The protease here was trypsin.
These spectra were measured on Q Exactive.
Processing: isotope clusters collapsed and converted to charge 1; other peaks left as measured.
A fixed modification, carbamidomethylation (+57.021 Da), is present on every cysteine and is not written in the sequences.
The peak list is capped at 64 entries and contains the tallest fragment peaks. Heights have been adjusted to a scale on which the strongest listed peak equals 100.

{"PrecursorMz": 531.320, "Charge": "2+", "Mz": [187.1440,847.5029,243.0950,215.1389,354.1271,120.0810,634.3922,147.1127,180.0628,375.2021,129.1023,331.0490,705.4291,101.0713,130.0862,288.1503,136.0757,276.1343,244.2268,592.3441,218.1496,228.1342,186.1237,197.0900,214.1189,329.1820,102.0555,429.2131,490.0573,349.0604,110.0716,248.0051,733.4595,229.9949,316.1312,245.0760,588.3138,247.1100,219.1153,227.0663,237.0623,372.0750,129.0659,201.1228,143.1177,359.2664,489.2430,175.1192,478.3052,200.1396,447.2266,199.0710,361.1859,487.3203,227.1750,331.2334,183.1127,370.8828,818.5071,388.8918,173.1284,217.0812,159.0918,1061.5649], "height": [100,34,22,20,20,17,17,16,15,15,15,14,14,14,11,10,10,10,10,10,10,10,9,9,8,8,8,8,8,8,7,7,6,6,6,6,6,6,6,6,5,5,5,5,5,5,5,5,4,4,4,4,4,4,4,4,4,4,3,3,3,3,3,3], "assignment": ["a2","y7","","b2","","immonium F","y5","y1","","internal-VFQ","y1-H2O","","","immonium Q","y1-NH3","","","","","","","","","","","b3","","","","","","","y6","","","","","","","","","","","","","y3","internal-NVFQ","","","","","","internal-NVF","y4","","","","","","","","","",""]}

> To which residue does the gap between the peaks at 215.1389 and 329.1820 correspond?
The gap comes to 114.0431. The residue that fits is asparagine (N), residue mass 114.0429.

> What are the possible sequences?
TLNVFQVLK (99%)

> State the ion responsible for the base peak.
The ion a2 gives the peak at m/z 187.1440; it corresponds to the first 2 residues (TL), charge 1+, minus CO.

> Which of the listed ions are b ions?
b2 and b3.

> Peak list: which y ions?
y1, y3, y4, y5, y6 and y7.